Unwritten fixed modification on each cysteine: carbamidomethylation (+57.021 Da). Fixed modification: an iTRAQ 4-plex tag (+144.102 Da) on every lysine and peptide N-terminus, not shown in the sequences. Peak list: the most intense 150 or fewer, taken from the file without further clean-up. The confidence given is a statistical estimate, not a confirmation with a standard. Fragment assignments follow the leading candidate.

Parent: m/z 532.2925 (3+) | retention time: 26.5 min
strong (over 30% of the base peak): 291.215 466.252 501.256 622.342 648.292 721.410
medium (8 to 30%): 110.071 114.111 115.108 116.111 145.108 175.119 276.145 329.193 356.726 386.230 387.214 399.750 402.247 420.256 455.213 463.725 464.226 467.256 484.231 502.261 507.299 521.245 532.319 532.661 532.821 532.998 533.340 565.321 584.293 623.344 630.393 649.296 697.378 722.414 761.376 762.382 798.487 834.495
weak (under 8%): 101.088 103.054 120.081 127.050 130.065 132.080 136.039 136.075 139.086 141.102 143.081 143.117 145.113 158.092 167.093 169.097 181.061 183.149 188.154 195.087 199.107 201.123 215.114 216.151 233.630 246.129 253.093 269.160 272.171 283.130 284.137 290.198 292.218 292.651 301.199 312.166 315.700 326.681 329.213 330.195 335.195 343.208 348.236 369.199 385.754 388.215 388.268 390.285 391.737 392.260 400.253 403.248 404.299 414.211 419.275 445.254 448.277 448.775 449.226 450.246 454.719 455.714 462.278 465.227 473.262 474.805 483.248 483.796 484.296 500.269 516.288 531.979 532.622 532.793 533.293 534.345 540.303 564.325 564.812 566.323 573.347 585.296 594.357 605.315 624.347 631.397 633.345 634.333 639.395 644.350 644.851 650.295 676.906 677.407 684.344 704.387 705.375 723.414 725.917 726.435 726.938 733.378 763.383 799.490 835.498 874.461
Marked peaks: 175.12 y1 +R, 272.17 y2 +P, 329.19 y3 +G, 466.25 y4 +H, 233.63 y4^2, 565.32 y5 +V, 622.34 y6 +G, 721.41 y7 +V, 834.50 y8 +L, 387.21 b3 +AGN, 501.26 b4 +N, 648.29 b5 +M(ox), 761.38 b6 +L, 874.46 b7 +L, 158.09 y1-NH3, 312.17 y3-NH3, 449.23 y4-NH3, 605.32 y6-NH3, 704.39 y7-NH3, 369.20 b3-H2O, 483.25 b4-H2O, 484.23 b4-NH3, 584.29 b5-CH4SO, 697.38 b6-CH4SO, 188.15 a1, 473.26 a4, 733.38 a6, 167.09 internal HG-CO, 195.09 internal HG, 110.07 immonium H, 145.11 tag ion, 114.11 reporter, 115.11 reporter, 116.11 reporter, 330.20 y3 M+1, 388.22 b3 M+1, 467.26 y4 M+1, 502.26 b4 M+1, 566.32 y5 M+1, 585.30 b5-CH4SO M+1, 623.34 y6 M+1, 624.35 y6 M+2, 649.30 b5 M+1, 650.30 b5 M+2, 722.41 y7 M+1, 723.41 y7 M+2, 762.38 b6 M+1, 763.38 b6 M+2, 835.50 y8 M+1
Putative IDs:
* AGNNM(ox)LLVGVHGPR (almost certain, 99%)
Modified residues: oxidation on M5 | Matched intensity: 55% | Bond coverage: 11 of 13 | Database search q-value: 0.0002 | Protein match: Filamin-A (FLNA, P21333) | Protein positions: 2585-2598 | Species: Homo sapiens

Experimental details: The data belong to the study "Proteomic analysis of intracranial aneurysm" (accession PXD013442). Source organism: Homo sapiens. Sample details: material: brain vessel tissue; groups in itraq mix: control and three intracranial aneurysm subgroups (pooled). Enzyme used for proteolysis: trypsin. The instrument in this experiment was LTQ Orbitrap; ions were fragmented by HCD.